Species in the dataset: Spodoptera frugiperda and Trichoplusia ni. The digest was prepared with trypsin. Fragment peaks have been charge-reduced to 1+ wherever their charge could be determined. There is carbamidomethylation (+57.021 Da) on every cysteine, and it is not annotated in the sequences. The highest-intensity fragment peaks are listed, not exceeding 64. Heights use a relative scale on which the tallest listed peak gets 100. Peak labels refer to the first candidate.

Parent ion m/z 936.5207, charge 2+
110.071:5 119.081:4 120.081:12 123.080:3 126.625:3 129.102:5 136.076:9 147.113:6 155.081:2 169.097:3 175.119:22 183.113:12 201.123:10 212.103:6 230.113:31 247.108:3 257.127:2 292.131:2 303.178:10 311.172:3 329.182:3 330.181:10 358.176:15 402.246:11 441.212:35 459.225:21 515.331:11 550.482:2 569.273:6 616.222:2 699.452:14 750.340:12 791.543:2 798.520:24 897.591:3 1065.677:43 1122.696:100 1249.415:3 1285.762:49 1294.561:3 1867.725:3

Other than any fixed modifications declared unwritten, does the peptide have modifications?
Affirmative: cyclisation to pyroglutamate on the N-terminus.

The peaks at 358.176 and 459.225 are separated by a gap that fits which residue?
A residue mass of 101.048, that of threonine (T), matches the observed gap of 101.049.

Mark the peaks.
120.081: imm. F | 136.076: imm. Y | 155.081: int GP | 169.097: int PA | 175.119: y(1) | 183.113: int VT-H2O | 201.123: int VT | 212.103: int TQ-H2O | 230.113: int TQ | 292.131: int QY | 303.178: y(2) | 311.172: int VTQ-H2O | 329.182: int VTQ | 330.181: a(3) | 358.176: b(3) | 402.246: y(3) | 441.212: b(4)-H2O | 459.225: b(4) | 515.331: y(4) | 569.273: b(5)-H2O | 699.452: y(6) | 750.340: b(6) | 798.520: y(7) | 897.591: y(8) | 1065.677: y(10) | 1122.696: y(11) | 1285.762: y(12)

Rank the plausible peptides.
(-17.03)-QFVTQYGPAVVALLVQR (confidence 99%)

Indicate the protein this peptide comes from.
Pulmonary surfactant-associated protein B (LOC118265213, A0A9R0EA71, Spodoptera frugiperda), residues 606 to 622; the same sequence is also encoded elsewhere (other genes: 1).

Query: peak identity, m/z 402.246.
At m/z 402.246 the ion is y(3), which denotes the last 3 residues (VQR), charge 1+.